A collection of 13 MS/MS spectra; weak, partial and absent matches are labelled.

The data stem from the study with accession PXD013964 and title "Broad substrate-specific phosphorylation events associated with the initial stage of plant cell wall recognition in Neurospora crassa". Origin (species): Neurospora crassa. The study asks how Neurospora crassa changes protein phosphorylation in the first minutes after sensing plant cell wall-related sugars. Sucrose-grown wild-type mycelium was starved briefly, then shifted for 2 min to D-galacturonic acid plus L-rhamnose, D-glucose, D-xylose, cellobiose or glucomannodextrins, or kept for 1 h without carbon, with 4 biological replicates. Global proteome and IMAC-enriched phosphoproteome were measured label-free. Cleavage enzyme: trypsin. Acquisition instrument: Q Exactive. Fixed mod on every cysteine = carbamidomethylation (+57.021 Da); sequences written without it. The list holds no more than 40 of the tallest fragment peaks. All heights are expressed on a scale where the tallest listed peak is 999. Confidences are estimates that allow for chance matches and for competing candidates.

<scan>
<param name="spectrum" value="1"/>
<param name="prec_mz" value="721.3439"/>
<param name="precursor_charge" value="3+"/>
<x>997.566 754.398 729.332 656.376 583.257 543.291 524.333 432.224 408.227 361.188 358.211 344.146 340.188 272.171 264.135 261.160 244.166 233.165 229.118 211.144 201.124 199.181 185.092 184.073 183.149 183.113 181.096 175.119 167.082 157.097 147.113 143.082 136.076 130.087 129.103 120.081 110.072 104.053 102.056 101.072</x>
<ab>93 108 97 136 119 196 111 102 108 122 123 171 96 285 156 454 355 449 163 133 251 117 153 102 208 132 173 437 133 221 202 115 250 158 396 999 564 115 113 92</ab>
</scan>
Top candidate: ISMEDAHTT[Phospho]VLDLLANNPK (low, 55%) / ISMEDAHT[Phospho]TVLDLLANNPK (very low, 25%) / something unlisted (very low, 20%)
Too few site-determining ions to place the modification firmly.
What each peak is, assuming the first: imm(E) (102.056), imm(M) (104.053), imm(H) (110.072), y1-H2O (129.103), y1-NH3 (130.087), y1 (147.113), b2-H2O (183.113), b2 (201.124), y2 (244.166), y3 (358.211), y5 (543.291), y6 (656.376), y9 (997.566)

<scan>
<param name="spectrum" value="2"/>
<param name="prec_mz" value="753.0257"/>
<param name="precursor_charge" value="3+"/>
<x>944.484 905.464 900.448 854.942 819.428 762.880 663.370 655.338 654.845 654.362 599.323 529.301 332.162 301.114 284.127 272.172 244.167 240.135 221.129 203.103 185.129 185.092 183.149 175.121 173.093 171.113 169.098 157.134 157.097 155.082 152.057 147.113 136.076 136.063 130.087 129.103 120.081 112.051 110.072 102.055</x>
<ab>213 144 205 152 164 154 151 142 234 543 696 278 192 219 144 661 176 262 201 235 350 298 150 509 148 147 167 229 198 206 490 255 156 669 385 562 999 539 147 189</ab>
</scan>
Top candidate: TTFTALNGSS[Phospho]PRPTEISNGAR (moderate, 65%) / TTFTALNGSSPRPTEIS[Phospho]NGAR (very low, 15%) / TTFTALNGS[Phospho]SPRPTEISNGAR (very low, 10%)
Too few site-determining ions to place the modification firmly.
What each peak is, assuming the first: imm(E) (102.055), imm(F) (120.081), y1 (175.121), b2-H2O (185.092), b2 (203.103), b3-H2O (332.162), y11^2 (599.323), y15-H3PO4^2 (762.880), y16-H3PO4^2 (819.428), y17-H3PO4^2 (854.942), y18-H3PO4^2 (905.464), y9 (944.484)

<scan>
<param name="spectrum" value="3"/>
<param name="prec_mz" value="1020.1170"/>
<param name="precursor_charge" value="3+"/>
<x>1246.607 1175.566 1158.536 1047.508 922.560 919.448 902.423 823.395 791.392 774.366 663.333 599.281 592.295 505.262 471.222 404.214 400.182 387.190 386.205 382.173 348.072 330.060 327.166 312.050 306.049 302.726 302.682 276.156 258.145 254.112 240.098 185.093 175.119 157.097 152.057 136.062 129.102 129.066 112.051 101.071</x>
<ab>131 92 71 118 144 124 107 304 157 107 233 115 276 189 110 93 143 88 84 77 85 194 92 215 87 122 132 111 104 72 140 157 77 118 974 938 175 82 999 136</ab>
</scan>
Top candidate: ASS[Phospho]VASNCSVEQIPSSQAQQQQASTQEK (very low, 25%) / AS[Phospho]SVASNCSVEQIPSSQAQQQQASTQEK (very low, 25%) / ASSVAS[Phospho]NCSVEQIPSSQAQQQQASTQEK (very low, 25%) / ASSVASNCS[Phospho]VEQIPSSQAQQQQASTQEK (very low, 15%) / something unlisted (very low, 10%)
Too few site-determining ions to place the modification firmly.
What each peak is, assuming the first: imm(Q) (101.071), y1-H2O (129.102), y2-H2O (258.145), y2 (276.156), b4-H3PO4 (327.166), y3-H2O (386.205), y3-NH3 (387.190), int. PSSQ (400.182), y3 (404.214), int. PSSQA (471.222), y4 (505.262), y5 (592.295), b7-H3PO4 (599.281), y6 (663.333), y7-NH3 (774.366), y7 (791.392), y15^2 (823.395), y8-NH3 (902.423), y8 (919.448), y9 (1047.508), y10-NH3 (1158.536), y10 (1175.566), y11 (1246.607)

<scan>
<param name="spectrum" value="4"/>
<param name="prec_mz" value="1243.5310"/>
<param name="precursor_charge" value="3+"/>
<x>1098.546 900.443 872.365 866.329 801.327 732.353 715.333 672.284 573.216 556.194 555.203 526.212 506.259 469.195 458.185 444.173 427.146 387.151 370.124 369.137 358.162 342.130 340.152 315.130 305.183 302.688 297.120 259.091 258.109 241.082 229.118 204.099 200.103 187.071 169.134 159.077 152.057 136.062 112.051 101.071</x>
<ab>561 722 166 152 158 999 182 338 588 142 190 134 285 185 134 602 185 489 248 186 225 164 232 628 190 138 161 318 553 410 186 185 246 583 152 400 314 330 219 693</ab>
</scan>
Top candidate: DAQEEVEAPVPEDSHNADETAGSAT[Phospho]PTPAPESNGTK (low, 50%) / DAQEEVEAPVPEDSHNADETAGS[Phospho]ATPTPAPESNGTK (very low, 25%) / DAQEEVEAPVPEDSHNADET[Phospho]AGSATPTPAPESNGTK (very low, 10%) / DAQEEVEAPVPEDS[Phospho]HNADETAGSATPTPAPESNGTK (very low, 5%)
Too few site-determining ions to place the modification firmly.
What each peak is, assuming the first: imm(Q) (101.071), a2 (159.077), b2 (187.071), int. AQ (200.103), int. EV (229.118), int. EE-H2O (241.082), int. QE (258.109), int. EE (259.091), b3-H2O (297.120), y3 (305.183), b3 (315.130), int. EEV-H2O (340.152), int. PED (342.130), int. EEV (358.162), int. QEE (387.151), b4-NH3 (427.146), b4 (444.173), int. AQEE (458.185), y5 (506.259), b5-H2O (555.203), b5-NH3 (556.194), b5 (573.216), b6 (672.284), y7-NH3 (715.333), y7 (732.353), b7 (801.327), b8 (872.365), y9 (900.443), y11 (1098.546)

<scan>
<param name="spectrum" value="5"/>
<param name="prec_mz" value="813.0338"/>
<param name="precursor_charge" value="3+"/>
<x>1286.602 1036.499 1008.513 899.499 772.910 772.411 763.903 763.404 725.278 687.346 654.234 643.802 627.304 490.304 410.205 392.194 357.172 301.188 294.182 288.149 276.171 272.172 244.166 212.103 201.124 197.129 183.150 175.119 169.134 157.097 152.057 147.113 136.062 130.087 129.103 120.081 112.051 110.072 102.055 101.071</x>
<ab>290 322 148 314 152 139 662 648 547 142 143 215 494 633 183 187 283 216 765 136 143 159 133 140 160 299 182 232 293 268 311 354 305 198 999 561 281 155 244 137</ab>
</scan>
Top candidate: VGSSEEGS[Phospho]PLKPSGAATDDRDGPK (low, 55%) / VGSS[Phospho]EEGSPLKPSGAATDDRDGPK (very low, 20%) / VGS[Phospho]SEEGSPLKPSGAATDDRDGPK (very low, 15%)
Too few site-determining ions to place the modification firmly.
What each peak is, assuming the first: imm(E) (102.055), a2 (129.103), y1-NH3 (130.087), y1 (147.113), b2 (157.097), y2 (244.166), y3 (301.188), y13^2 (643.802), y6 (687.346), y13 (1286.602)

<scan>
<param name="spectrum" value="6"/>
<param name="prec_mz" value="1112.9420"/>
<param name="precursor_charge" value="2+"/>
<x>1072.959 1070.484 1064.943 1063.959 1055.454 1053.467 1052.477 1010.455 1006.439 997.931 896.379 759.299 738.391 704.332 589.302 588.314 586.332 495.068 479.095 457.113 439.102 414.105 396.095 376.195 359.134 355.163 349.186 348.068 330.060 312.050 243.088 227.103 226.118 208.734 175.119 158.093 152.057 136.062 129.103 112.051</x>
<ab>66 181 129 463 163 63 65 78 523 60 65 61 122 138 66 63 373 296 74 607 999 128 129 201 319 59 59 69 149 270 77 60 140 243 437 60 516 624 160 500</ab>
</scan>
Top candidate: DGPEQSNYPS[Phospho]PPGDDEERR (moderate, 80%) / DGPEQS[Phospho]NYPSPPGDDEERR (very low, 10%)
Too few site-determining ions to place the modification firmly.
What each peak is, assuming the first: y1-NH3 (158.093), y1 (175.119), int. PEQ (355.163), y4 (589.302), y5 (704.332), y18-H3PO4^2 (1006.439), y9-H2O (1052.477), y9-NH3 (1053.467), precursor-H3PO4^2 (1063.959), y9 (1070.484)

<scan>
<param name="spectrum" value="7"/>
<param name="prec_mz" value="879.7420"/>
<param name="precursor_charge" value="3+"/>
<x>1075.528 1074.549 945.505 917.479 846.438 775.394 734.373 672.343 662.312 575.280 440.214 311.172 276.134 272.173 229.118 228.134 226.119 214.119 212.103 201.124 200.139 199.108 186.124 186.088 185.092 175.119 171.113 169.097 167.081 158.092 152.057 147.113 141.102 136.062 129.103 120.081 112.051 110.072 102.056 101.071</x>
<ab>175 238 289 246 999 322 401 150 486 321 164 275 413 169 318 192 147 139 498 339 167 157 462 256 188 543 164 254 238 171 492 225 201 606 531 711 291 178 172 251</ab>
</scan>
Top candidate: EVFQVQSGS[Phospho]PNPNVEVAISPSSER (moderate, 65%) / EVFQVQS[Phospho]GSPNPNVEVAISPSSER (very low, 20%)
Too few site-determining ions to place the modification firmly.
What each peak is, assuming the first: imm(Q) (101.071), a1 (102.056), imm(F) (120.081), y1-NH3 (158.092), y1 (175.119), a2 (201.124), b2 (229.118), int. PNV (311.172), int. PNVE (440.214), y5 (575.280), y6 (662.312), y7 (775.394), y8 (846.438), y9 (945.505), y10 (1074.549)

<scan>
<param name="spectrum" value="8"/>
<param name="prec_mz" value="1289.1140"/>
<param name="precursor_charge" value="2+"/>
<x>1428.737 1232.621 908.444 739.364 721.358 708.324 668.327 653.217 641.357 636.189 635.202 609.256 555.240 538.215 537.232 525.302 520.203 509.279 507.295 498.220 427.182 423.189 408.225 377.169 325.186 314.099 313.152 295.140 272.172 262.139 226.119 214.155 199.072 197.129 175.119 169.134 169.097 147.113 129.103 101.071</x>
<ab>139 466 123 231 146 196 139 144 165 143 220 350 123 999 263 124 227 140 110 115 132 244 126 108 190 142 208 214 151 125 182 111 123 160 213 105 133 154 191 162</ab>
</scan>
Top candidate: QIS[Phospho]EDIAPSQPVPAGVTVVTMDDK (high, 90%)
What each peak is: a1 (101.071), y1-H2O (129.103), y1 (147.113), a2 (214.155), int. PAG (226.119), y2 (262.139), int. PSQ-H2O (295.140), int. PSQ (313.152), int. QPV (325.186), y3 (377.169), int. PAGVTV (525.302), b5-H3PO4 (555.240), y5 (609.256), b5-H2O (635.202), b5-NH3 (636.189), b5 (653.217), b6-H3PO4 (668.327), y6 (708.324), b7-H3PO4 (739.364), y8 (908.444), y12 (1232.621), y14 (1428.737)

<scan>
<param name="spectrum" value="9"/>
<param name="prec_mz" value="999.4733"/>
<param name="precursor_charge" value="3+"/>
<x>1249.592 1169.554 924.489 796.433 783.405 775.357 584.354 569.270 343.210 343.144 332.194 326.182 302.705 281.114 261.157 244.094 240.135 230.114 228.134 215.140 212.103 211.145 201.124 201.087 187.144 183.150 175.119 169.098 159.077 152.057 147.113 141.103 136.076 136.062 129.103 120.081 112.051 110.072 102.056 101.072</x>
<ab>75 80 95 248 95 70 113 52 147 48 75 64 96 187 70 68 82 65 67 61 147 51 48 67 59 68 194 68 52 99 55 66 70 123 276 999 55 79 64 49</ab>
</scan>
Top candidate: TLS[Phospho]QGSNLPNMYTLGMNGIQPDQLPAR (very low, 35%) / TLSQGS[Phospho]NLPNMYTLGMNGIQPDQLPAR (very low, 25%) / TLSQGSNLPNMY[Phospho]TLGMNGIQPDQLPAR (very low, 15%) / TLSQGSNLPNMYT[Phospho]LGMNGIQPDQLPAR (very low, 10%) / something unlisted (very low, 15%)
Too few site-determining ions to place the modification firmly.
What each peak is, assuming the first: imm(Q) (101.072), imm(Y) (136.076), y1 (175.119), a2 (187.144), b2 (215.140), y3-NH3 (326.182), int. PNM (343.144), y3 (343.210), y5 (584.354), b8-H3PO4 (783.405), y7 (796.433), y8 (924.489)

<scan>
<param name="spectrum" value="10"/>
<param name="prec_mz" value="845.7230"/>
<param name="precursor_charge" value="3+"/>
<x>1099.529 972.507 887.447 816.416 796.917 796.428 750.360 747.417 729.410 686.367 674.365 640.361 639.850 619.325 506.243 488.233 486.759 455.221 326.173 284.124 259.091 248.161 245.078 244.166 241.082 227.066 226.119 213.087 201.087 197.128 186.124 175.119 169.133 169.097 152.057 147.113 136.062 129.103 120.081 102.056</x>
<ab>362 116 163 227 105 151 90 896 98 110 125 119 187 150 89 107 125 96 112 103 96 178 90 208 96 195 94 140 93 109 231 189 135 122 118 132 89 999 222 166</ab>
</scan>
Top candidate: S[Phospho]DTENKPVEEVKPDAPAAAEETK (moderate, 70%) / SDT[Phospho]ENKPVEEVKPDAPAAAEETK (very low, 20%)
Too few site-determining ions to place the modification firmly.
What each peak is, assuming the first: imm(E) (102.056), y1-H2O (129.103), y1 (147.113), y2 (248.161), y4-H2O (488.233), y4 (506.243), y8 (816.416), y9 (887.447), y11 (1099.529)

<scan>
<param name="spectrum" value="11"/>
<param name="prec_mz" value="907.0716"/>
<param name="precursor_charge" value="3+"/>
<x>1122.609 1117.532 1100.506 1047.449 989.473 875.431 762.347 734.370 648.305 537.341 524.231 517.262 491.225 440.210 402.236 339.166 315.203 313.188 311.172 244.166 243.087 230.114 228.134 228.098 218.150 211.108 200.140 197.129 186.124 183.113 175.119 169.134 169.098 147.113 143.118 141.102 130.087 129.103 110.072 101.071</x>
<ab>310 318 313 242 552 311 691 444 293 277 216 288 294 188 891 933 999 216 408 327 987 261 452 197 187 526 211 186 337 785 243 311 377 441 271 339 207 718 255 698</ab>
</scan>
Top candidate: [Acetyl]-S[Phospho]VQTS[Phospho]PSKQVTSGIQNLNMDSPAK (moderate, 75%) / [Acetyl]-S[Phospho]VQTSPS[Phospho]KQVTSGIQNLNMDSPAK (very low, 15%)
Too few site-determining ions to place the modification firmly.
What each peak is, assuming the first: imm(Q) (101.071), y1-H2O (129.103), y1-NH3 (130.087), int. PA-CO (141.102), y1 (147.113), int. PA (169.098), y2-H2O (200.140), b2-H3PO4 (211.108), y2 (218.150), int. VQ (228.134), int. QT (230.114), int. PSK (313.188), y3 (315.203), b3-H3PO4 (339.166), y4 (402.236), b4-H3PO4 (440.210), y5 (517.262), b9-H3PO4^2 (524.231), y6 (648.305), y7 (762.347), y8 (875.431), y9 (989.473), b9-H3PO4 (1047.449), y10-NH3 (1100.506), y10 (1117.532)

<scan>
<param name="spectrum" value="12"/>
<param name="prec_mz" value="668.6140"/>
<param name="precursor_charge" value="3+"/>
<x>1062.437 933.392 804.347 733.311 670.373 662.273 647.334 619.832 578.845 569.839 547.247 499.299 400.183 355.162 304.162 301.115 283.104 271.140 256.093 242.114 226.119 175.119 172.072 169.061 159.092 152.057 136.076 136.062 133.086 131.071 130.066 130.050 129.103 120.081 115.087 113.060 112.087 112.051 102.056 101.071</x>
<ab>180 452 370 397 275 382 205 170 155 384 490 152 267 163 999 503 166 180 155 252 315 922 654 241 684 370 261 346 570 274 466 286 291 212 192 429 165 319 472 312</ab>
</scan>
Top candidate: [Acetyl]-SGNVQNNWEEAADQDER (very high, 99%)
What each peak is: imm(Q) (101.071), a1 (102.056), imm(R-NH3) (112.087), b1 (130.050), imm(W) (159.092), b2-H2O (169.061), int. GN (172.072), y1 (175.119), int. GNV (271.140), b3-H2O (283.104), b3 (301.115), y2 (304.162), b4 (400.183), y4 (547.247), y5 (662.273), y6 (733.311), y7 (804.347), y8 (933.392), y9 (1062.437)

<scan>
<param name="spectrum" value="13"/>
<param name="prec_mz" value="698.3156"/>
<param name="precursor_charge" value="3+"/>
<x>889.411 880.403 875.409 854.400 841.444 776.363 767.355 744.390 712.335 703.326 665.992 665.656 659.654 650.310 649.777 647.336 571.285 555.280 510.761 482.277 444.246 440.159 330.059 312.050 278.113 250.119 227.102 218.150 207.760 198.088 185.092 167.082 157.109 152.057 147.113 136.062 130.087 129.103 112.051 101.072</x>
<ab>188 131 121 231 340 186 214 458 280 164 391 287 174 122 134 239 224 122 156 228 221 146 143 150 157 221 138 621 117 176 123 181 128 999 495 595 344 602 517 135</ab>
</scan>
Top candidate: RPLDESSS[Phospho]PSRNDQPEAK (low, 40%) / RPLDES[Phospho]SSPSRNDQPEAK (very low, 25%) / RPLDESS[Phospho]SPSRNDQPEAK (very low, 25%)
Too few site-determining ions to place the modification firmly.
What each peak is, assuming the first: imm(Q) (101.072), y1-H2O (129.103), y1-NH3 (130.087), y1 (147.113), y2 (218.150), y4 (444.246), b4 (482.277), y5-NH3 (555.280), y10^2 (571.285), precursor-H3PO4^3 (665.656), precursor-H3PO4^3+i (665.992), b13-H3PO4^2 (712.335), b14-H3PO4^2 (776.363), b8-H3PO4 (854.400), b16-H3PO4^2 (889.411)